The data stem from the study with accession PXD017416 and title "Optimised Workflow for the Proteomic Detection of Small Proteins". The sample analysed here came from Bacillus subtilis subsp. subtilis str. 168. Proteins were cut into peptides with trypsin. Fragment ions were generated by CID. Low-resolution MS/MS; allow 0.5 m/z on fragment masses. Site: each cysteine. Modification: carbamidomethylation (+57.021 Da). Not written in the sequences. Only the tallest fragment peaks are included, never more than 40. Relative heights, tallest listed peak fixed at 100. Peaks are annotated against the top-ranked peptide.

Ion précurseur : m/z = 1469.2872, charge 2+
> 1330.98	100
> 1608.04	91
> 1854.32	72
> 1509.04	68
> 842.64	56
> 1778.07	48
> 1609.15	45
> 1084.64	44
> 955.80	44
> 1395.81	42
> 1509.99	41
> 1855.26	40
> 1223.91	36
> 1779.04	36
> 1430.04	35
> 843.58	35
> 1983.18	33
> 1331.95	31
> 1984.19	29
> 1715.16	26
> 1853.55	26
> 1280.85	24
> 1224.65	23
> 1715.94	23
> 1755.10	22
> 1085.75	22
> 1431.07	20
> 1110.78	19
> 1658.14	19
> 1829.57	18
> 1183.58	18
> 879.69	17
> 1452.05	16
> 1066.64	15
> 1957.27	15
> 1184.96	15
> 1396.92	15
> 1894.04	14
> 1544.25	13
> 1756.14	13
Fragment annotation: none made
Assignment: no confident match
Measured neutral mass: 2936.560 Da